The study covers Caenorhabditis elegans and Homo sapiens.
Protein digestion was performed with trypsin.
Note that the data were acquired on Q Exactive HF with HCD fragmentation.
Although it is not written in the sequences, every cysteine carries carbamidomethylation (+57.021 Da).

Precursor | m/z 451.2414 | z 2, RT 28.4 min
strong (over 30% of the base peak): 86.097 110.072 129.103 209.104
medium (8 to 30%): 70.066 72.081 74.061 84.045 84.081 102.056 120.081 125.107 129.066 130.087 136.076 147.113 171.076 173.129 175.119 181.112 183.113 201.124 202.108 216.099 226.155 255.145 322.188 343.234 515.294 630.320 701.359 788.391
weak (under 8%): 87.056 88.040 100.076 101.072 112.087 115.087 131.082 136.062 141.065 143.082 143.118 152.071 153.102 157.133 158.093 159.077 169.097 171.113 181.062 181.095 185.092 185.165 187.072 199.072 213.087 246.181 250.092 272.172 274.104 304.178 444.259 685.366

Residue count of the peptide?
9 residues long.

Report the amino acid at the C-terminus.
It is arginine (R).

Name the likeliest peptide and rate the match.
1. ISADAATPR	99%

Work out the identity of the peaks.
70.066	Imm-P
74.061	Imm-T
86.097	Imm-L/I
88.040	Imm-D
112.087	Imm-R-NH3
158.093	y1-NH3
173.129	a2
175.119	y1
183.113	b2-H2O
201.124	b2
255.145	y2-NH3
272.172	y2
274.104	SAD internal
444.259	y4
515.294	y5
701.359	y7
788.391	y8

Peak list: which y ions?
y1, y2, y4, y5, y7 and y8.